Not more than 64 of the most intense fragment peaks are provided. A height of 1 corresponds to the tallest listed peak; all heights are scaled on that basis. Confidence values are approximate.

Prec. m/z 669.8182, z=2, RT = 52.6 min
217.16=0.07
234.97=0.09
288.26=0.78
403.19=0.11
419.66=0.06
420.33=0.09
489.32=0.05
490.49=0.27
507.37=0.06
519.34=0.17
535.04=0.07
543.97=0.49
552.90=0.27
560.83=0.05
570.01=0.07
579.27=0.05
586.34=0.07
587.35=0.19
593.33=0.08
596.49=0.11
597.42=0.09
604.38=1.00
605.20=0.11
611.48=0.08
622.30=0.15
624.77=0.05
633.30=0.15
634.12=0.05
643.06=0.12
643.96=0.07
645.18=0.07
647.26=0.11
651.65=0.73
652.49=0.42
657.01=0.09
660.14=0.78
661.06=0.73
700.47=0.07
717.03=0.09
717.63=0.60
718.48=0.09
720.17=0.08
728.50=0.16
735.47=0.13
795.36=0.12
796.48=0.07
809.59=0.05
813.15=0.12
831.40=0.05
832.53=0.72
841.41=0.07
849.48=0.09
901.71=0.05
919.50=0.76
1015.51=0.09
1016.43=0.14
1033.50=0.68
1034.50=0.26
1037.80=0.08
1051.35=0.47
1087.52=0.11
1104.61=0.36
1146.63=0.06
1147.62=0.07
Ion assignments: 604.38 y5, 288.26 y2, 919.50 y8, 832.53 y7, 1033.50 y9, 717.63 y6, 1051.35 b10, 1104.61 y10, 552.90 y10++, 587.35 y5-NH3 or y11-H2O++, 622.30 b6, 735.47 b7, 403.19 b4-NH3, 605.20 y5 M+1, 1087.52 y10-NH3, 596.49 y11++, 718.48 y6 M+1, 420.33 b4, 1015.51 y9-H2O, 849.48 b8, 1147.62 b11-NH3, 700.47 y6-NH3, 217.16 b2-H2O, 586.34 y5-H2O, 507.37 b5, 1146.63 b11-H2O, 831.40 b8-H2O, 489.32 b5-H2O
Rank 1: FSANSDINSDIR [firm]
PTMs: none | Formula: C55H87N17O22 | Calculated mass: 1337.6212 Da | Mass error: +0.5 ppm | Share of listed intensity explained: 54% | Cleavages seen: 9 of 11 | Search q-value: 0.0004 | Protein match: Suppressor of mar1-1 protein (SUM1, P46676) | Order not shown by the fragments: S9-D10, I11-R12

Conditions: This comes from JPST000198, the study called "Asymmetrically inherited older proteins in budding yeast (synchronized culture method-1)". Biological source: Saccharomyces cerevisiae. Experimental condition: material: mother cells; treatment: alpha-factor synchronization; time: one cell cycle after G1 release; fraction: fraction 3. The proteins had been digested by trypsin. Measured on LTQ Orbitrap. The fragment scans are low resolution (about ±0.5 m/z).